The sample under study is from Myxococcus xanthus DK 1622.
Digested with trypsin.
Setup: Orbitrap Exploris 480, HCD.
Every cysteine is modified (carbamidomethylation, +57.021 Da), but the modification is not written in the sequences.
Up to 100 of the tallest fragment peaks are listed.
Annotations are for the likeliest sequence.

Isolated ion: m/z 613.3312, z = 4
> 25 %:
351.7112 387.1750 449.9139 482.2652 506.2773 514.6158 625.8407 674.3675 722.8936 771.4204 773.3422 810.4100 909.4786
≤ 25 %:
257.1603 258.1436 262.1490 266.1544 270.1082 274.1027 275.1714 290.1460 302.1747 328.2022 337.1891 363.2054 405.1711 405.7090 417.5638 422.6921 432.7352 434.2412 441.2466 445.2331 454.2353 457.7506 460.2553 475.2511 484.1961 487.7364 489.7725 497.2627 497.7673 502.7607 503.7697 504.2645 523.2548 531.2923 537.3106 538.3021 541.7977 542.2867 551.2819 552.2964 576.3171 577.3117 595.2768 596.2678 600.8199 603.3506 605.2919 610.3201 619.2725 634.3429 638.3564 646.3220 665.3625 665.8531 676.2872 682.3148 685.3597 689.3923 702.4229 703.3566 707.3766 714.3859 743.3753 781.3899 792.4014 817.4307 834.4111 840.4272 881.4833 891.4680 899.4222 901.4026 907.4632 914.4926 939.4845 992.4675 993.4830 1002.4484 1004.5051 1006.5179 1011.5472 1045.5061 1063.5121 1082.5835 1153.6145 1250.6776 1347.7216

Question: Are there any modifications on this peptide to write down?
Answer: No, nothing to report.

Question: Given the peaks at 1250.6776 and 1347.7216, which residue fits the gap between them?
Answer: The separation is 97.0440, consistent with proline (P) at residue mass 97.0528.

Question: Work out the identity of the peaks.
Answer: y2-H2O+ at 257.1603, y2-NH3+ at 258.1436, int TGD at 274.1027, y2+ at 275.1714, y5++ at 302.1747, int PPAA at 337.1891, y6++ at 351.7112, int PPPA at 363.2054, b8++ at 405.7090, y12+++ at 417.5638, int PPPAA at 434.2412, y13+++ at 449.9139, y8++ at 457.7506, int PPPPA at 460.2553, y4+ at 475.2511, y14+++ at 482.2652, y9-NH3++ at 497.7673, b10++ at 503.7697, y9++ at 506.2773, y15+++ at 514.6158, int PPPPAA at 531.2923, b5+ at 537.3106, y10++ at 541.7977, b11++ at 552.2964, y11++ at 577.3117, b12++ at 600.8199, y5+ at 603.3506, y12++ at 625.8407, b6+ at 638.3564, y13-H2O++ at 665.3625, y13-NH3++ at 665.8531, y13++ at 674.3675, y14-NH3++ at 714.3859, y14++ at 722.8936, y15++ at 771.4204, b8-H2O+ at 792.4014, b8+ at 810.4100, a9+ at 881.4833, b9-H2O+ at 891.4680, b9+ at 909.4786, y8+ at 914.4926, y9+ at 1011.5472, y10+ at 1082.5835, y11+ at 1153.6145, y12+ at 1250.6776, y13+ at 1347.7216

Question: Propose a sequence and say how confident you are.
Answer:
1. KHASLTGDVPPPPAAPPDVKAEQK (99%)
Probably co-isolated: SKTGTDLMTGAPGDVDDR, charge 3, m/z 612.62; its peaks: y2+ at 290.1460, y3+ at 405.1711, y5+ at 619.2725, y6+ at 676.2872, y7+ at 773.3422, y9+ at 901.4026, b10+ at 992.4675, y10+ at 1002.4484, b11+ at 1063.5121